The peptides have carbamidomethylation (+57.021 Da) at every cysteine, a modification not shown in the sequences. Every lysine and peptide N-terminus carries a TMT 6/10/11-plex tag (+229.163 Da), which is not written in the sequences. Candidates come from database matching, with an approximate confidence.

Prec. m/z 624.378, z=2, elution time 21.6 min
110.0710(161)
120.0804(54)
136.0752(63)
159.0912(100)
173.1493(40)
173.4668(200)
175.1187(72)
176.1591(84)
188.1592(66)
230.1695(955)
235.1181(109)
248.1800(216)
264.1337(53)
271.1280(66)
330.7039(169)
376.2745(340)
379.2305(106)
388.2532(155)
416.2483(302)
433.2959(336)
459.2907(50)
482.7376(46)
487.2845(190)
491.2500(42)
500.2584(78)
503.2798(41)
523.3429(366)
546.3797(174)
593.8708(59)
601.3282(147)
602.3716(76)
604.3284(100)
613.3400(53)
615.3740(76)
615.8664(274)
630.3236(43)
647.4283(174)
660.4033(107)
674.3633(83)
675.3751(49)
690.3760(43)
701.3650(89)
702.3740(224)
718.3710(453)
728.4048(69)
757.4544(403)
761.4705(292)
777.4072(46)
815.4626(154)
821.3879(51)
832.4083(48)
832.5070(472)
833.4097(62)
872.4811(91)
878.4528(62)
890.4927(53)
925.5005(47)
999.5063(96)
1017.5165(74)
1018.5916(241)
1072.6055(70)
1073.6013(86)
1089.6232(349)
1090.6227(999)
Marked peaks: Imm-W = 159.0912, intact tag = 230.1695, y1 = 376.2745, a1 = 388.2532, b1 = 416.2483, y2 = 433.2959, a2 = 459.2907, b2 = 487.2845, y3 = 546.3797, b3 = 601.3282, parent-18^2 = 615.3740, parent-17^2 = 615.8664, y4 = 647.4283, b4 = 702.3740, y5 = 761.4705, b5 = 815.4626, y6 = 832.5070, b6 = 872.4811
Rank 1: WANTLGK (confidence 99%)
Modified residues: only the fixed ones | Chemical formula: C52[13C]8H96N12[15N]2O14 | Calculated mass: 1246.7440 Da | Bonds covered: 6 of 6 | From protein: Alpha,alpha-trehalose phosphate synthase subunit-like protein (CTHT_0055710, G0SC30) | Residues: 858-864 | Neutral mass: 1246.741 Da | Order not fixed by the main ion series: none

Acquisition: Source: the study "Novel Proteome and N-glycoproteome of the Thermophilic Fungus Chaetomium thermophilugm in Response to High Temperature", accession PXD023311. Taxon: Thermochaetoides thermophila. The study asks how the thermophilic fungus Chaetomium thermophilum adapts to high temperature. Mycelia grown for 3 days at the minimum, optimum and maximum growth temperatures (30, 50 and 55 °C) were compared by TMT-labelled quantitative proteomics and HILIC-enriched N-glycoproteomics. Sample details: strain: CGMCC 3.17990; material: mycelium; medium: CCM medium; time: 3 days growth; temperature: 30, 50 and 55 °C mixed in one TMT set; fraction: 7. Digest: trypsin. Fragmentation was carried out by HCD, with Q Exactive Plus as the instrument.